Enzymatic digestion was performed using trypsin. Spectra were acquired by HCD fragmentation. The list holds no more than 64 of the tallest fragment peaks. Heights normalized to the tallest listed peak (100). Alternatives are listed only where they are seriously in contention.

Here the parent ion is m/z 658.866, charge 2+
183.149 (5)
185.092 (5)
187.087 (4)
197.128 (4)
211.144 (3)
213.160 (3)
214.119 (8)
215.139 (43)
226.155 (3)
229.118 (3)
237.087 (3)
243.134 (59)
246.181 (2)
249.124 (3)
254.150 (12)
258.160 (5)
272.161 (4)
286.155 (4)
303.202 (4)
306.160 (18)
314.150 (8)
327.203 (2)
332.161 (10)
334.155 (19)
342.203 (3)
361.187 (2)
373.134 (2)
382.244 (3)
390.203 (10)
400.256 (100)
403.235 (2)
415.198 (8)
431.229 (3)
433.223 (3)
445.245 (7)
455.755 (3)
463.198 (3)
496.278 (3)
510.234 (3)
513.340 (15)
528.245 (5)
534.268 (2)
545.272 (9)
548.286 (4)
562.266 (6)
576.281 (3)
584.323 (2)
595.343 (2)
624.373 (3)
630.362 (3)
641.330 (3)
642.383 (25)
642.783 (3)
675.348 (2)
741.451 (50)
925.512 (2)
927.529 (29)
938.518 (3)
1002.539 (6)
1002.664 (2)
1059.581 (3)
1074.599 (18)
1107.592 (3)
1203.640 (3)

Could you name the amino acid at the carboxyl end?
Lysine, i.e. K.

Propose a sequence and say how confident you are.
LEFWVEIPGVK
Est. probability: 99%
Other possibilities: nothing close

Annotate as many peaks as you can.
400.256 y4, 243.134 b2, 741.451 y7, 215.139 a2, 927.529 y8, 642.383 y6, 334.155 internal FW, 306.160 internal FW-CO, 1074.599 y9, 513.340 y5, 254.150 internal PGV, 390.203 b3, 415.198 internal WVE, 562.266 internal EFWV, 183.149 internal IP-CO, 258.160 internal WV-CO, 548.286 a4, 303.202 y3, 286.155 internal WV, 576.281 b4, 624.373 y6-H2O, 433.223 internal FWV, 229.118 internal VE, 455.755 y8-NH3++, 211.144 internal IP, 1203.640 y10, 342.203 internal VEI, 382.244 y4-H2O, 463.198 internal EFW, 675.348 b5, 246.181 y2